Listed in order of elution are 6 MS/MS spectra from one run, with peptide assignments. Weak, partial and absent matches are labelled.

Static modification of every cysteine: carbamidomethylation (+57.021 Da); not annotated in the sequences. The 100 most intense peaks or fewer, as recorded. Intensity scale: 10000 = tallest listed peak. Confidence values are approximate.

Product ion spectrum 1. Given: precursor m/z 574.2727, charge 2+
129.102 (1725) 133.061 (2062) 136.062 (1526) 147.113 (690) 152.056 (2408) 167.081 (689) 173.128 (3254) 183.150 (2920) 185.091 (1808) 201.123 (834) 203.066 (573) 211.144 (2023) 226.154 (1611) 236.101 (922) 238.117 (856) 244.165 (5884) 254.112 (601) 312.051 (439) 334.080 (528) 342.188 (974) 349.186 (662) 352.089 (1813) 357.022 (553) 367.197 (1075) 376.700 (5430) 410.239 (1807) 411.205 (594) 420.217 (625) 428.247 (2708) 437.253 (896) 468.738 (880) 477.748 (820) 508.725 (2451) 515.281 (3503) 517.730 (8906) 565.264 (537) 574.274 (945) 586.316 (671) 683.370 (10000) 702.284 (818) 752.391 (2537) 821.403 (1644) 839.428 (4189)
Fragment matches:
- 147.113: y1
- 244.165: y2
- 428.247: y4
- 515.281: y5
- 586.316: y6
- 683.370: y7
- 342.188: y7^2
- 517.730: y10^2
- 211.144: b2
- 129.102: y1-18
- 226.154: y2-18
- 410.239: y4-18
- 752.391: y8-98
- 376.700: y8-98^2
- 839.428: y9-98
- 420.217: y9-98^2
- 468.738: y10-98^2
- 508.725: y10-18^2
- 367.197: b4-98
- 702.284: b7-18
- 183.150: a2
- 565.264: parent-18^2
- 574.274: parent^2
- 167.081: int(PS-18)
- 185.091: int(PS)
- 334.080: int(PSS(+79.97)-18)
- 352.089: int(PSS(+79.97))
Putative peptide: LPSS(+79.97)PASPSPK
Reliability: 0.98
Error: -1.2 ppm
Explained intensity: 78%
Protein's organism: Homo sapiens
Order not fixed by the main ion series: S3-S4, P8-S9

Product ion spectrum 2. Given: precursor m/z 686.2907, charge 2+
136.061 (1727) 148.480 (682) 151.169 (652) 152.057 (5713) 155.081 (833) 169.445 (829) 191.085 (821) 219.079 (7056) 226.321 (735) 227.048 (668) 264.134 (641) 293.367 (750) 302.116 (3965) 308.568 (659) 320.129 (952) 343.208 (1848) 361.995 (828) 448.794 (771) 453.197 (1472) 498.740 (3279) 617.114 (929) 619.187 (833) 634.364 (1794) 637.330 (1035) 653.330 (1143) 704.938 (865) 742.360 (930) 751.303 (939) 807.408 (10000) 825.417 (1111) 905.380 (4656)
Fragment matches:
- 343.208: y3
- 751.303: y7
- 905.380: y9
- 453.197: y9^2
- 219.079: b2
- 320.129: b3
- 653.330: y7-98
- 807.408: y9-98
- 155.081: b2-64
- 302.116: b3-18
- 191.085: a2
Putative peptide: M(+15.99)ATFPGPGSS(+79.97)PAR
Reliability: 0.75
Alternative assignments: M(+15.99)ATFPGPGS(+79.97)SPAR, 0.15
Protein's organism: Homo sapiens

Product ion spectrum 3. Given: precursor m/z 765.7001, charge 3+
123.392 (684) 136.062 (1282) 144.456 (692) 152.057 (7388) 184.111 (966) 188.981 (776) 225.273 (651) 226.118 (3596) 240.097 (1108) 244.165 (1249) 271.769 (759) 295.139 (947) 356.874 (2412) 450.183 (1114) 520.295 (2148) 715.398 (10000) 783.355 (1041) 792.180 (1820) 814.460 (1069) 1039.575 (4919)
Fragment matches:
- 244.165: y2
- 715.398: y7
- 814.460: y8
- 1039.575: y10
- 520.295: y10^2
- 226.118: int(PQ)
Putative peptide: STSVSSQAAQAAS(+79.97)PQVPATTTPK
Reliability: 0.15
Alternative assignments: S(+79.97)TSVSSQAAQAASPQVPATTTPK, 0.10; STSVS(+79.97)SQAAQAASPQVPATTTPK, 0.10; STS(+79.97)VSSQAAQAASPQVPATTTPK, 0.05; another sequence or form, 0.60

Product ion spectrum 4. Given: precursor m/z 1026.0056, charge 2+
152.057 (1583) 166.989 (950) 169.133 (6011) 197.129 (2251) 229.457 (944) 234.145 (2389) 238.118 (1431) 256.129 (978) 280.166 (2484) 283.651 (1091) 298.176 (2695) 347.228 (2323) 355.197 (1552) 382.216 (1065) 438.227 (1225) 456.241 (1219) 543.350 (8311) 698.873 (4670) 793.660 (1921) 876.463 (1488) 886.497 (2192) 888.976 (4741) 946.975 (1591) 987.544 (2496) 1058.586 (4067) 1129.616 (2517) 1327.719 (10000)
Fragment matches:
- 234.145: y2
- 347.228: y3
- 543.350: y5
- 886.497: y8
- 987.544: y9
- 1058.586: y10
- 1129.616: y11
- 1327.719: y13
- 946.975: y18^2
- 256.129: b3
- 355.197: b4
- 456.241: b5
- 698.873: y14-98^2
- 238.118: b3-18
- 169.133: int(PV-28)
- 197.129: int(PV)
- 280.166: int(PVT-18)
- 298.176: int(PVT)
Putative peptide: ASPVTTS(+79.97)PTAATTQNPVLSK
Reliability: 0.95
Error: -0.8 ppm
Explained intensity: 80%
Protein's organism: Homo sapiens
Order not fixed by the main ion series: A1-S2, T6-S7, P8-T9, T13-N15, P16-V17, S19-K20

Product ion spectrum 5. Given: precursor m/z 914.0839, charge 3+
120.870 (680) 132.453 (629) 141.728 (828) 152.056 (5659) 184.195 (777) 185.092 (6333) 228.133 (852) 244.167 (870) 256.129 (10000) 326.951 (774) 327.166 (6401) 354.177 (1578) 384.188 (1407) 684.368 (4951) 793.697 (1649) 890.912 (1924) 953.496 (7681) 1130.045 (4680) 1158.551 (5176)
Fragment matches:
- 244.167: y2
- 684.368: y7
- 953.496: y10
- 890.912: y17^2
- 185.092: b2
- 256.129: b3
- 327.166: b4
- 384.188: b5
- 1130.045: y23-98^2
- 1158.551: y24-98^2
- 228.133: a3
- 354.177: int(PGAQ)
Putative peptide: (+42.01)-AAAAGPGAALS(+79.97)PRPCDSDPATPGAQSPK
Reliability: 0.90
Error: -0.9 ppm
Explained intensity: 83%
Protein's organism: Homo sapiens
Order not fixed by the main ion series: A1-A2, P6-S11, P12-D18, P19-T21, P22-S26, P27-K28

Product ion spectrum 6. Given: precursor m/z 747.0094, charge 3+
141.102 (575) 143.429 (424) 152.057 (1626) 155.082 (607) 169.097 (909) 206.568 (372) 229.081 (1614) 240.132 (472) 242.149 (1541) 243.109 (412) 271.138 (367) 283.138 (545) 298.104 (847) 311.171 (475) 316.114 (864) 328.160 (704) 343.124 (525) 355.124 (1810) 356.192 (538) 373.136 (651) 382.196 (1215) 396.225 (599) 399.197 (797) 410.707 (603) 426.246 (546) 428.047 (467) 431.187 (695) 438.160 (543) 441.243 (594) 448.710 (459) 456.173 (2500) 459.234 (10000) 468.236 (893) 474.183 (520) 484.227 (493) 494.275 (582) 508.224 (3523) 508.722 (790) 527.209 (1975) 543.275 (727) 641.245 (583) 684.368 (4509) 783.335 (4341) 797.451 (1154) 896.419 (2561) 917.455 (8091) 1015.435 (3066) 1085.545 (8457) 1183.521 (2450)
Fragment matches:
- 426.246: y4
- 431.187: y9^2
- 1015.435: y11
- 508.224: y11^2
- 1183.521: y13
- 229.081: b2
- 316.114: b3
- 373.136: b4
- 474.183: b5
- 382.196: y9-98^2
- 410.707: y10-98^2
- 917.455: y11-98
- 459.234: y11-98^2
- 1085.545: y13-98
- 543.275: y13-98^2
- 298.104: b3-18
- 355.124: b4-18
- 456.173: b5-18
- 527.209: b6-18
- 783.335: b10-18
- 896.419: b11-18
- 141.102: int(AP-28)
- 155.082: int(PG)
- 169.097: int(AP)
- 240.132: int(AAP)
- 311.171: int(AAPA)
- 508.722: y11^2 13C
Putative peptide: (+42.01)-ADSGTAGGAALAAPAPGPGS(+79.97)GGPGPR
Reliability: 0.90
Error: -0.1 ppm
Explained intensity: 76%
Protein's organism: Homo sapiens
Order not fixed by the main ion series: A1-D2, A6-A13, P14-A15, P16-G17, P18-G22, P23-R26

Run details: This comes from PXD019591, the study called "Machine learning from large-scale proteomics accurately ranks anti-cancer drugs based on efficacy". The sample is from Homo sapiens. Conditions of this sample: material: cancer cell line. Proteins were subjected to digestion with trypsin. Instrument: Q Exactive Plus.